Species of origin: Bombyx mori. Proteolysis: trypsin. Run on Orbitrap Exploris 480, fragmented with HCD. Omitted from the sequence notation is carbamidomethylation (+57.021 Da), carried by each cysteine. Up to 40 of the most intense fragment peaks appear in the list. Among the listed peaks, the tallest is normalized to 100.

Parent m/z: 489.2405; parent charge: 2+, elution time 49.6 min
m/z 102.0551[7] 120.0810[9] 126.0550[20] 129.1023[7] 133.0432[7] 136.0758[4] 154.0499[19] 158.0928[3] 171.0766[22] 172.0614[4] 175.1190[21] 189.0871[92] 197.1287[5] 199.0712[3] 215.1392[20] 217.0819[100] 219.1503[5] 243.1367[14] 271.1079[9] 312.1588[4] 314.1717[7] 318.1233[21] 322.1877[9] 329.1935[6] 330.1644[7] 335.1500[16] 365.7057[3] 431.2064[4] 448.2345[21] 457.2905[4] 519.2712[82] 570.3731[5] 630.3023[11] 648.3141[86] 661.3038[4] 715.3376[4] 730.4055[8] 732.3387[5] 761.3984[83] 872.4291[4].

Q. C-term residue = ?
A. That is arginine (R).

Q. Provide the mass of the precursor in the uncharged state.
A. The expression (m/z − 1.00728) × 2 evaluates to 976.466 Da.

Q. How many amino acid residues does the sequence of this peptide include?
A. The peptide is 8 residues long.

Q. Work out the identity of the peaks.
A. immonium E 102.0551, immonium C(cam) 133.0432, y(1)-NH3 158.0928, y(1) 175.1190, a(2) 189.0871, b(2)-H2O 199.0712, b(2) 217.0819, b(3)-H2O 312.1588, int LEA 314.1717, y(2)-NH3 318.1233, b(3) 330.1644, y(2) 335.1500, y(3)-NH3 431.2064, y(3) 448.2345, y(4) 519.2712, y(5)-H2O 630.3023, y(5) 648.3141, y(6) 761.3984, y(7)-H2O 872.4291

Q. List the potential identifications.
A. SELEAICR, secure, 99%

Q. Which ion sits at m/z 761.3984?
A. m/z 761.3984 represents y(6), namely the last 6 residues (LEAICR), charge 1+.

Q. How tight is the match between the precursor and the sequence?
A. The m/z calculates to 489.2397, so the error is +1.7 ppm.

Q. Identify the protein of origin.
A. Serine protease nudel (692672, A0A8R2C6P3), residues 1938 to 1945.

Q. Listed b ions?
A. b2 and b3.